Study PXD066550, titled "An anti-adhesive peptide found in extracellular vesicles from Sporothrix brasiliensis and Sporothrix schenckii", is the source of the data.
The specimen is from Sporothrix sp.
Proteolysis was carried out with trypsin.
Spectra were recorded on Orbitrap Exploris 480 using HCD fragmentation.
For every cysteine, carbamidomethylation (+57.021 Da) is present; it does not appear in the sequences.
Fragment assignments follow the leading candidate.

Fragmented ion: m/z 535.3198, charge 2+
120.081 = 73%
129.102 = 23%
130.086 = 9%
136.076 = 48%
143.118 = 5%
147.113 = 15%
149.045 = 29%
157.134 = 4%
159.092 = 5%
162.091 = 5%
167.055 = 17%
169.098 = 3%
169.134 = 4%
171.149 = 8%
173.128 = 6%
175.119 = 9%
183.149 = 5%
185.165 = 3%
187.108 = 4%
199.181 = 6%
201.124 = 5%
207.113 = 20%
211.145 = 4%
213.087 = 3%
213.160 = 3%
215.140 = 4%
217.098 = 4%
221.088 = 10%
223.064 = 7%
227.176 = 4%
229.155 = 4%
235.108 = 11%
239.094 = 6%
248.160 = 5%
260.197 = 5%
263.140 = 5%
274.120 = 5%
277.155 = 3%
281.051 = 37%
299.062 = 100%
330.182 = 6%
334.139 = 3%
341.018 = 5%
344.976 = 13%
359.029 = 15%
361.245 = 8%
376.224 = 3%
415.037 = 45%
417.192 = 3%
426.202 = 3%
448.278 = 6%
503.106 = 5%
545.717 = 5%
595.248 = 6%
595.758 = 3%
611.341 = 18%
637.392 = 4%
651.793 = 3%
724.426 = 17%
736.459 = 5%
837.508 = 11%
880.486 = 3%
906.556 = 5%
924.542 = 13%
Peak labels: y1 +K 147.113, y2 +T 248.160, y3 +I 361.245, y5 +YL 637.392, y6 +V 736.459, y8 +GI 906.556, y1-H2O 129.102, y1-NH3 130.086, y4-NH3²⁺ 229.155, imm Y 136.076
Top candidate: YGIVYLITK, 0.99
PTMs: none
Theoretical neutral mass: 1068.6219 Da
Explained intensity: 17%
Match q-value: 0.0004
Order not fixed by the main ion series: G2-I3, Y5-L6